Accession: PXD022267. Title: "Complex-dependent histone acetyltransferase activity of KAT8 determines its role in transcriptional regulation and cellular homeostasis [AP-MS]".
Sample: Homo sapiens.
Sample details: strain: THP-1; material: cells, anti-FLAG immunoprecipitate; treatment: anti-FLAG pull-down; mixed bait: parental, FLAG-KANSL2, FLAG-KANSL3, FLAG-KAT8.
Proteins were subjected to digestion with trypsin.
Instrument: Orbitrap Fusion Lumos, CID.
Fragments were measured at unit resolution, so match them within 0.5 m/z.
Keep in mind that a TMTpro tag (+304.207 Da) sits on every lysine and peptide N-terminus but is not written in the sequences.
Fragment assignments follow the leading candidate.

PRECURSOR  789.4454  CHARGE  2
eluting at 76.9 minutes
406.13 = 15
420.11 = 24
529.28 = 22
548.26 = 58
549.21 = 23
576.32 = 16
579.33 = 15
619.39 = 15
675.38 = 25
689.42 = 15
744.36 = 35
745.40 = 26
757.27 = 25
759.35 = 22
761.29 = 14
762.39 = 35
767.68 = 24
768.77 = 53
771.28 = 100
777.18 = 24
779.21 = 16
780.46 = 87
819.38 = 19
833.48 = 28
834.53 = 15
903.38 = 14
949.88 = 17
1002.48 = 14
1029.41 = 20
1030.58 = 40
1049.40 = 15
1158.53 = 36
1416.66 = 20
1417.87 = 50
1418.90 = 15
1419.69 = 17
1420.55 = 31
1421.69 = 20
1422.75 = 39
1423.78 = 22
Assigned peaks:
mz,ion
529.28,y4
759.35,y6
1030.58,y9
1158.53,y10
420.11,b1
548.26,b2
619.39,b3
819.38,b5
1049.40,b7
903.38,b6-NH3
780.46,p-H2O^2+
549.21,b2 M+1
Best candidate: DQATVTEQLLR [95%]
Calculated monoisotopic mass: 1576.8745 Da
Precursor mass error: +1.1 ppm
Share of listed intensity explained: 33%
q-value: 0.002
Protein match: Dehydrodolichyl diphosphate synthase complex subunit DHDDS (DHDDS, Q86SQ9)
Position in protein: 273-283
Observed mass: 1576.876 Da
Residues the ladder does not order: T4-V5, T6-E7, Q8-R11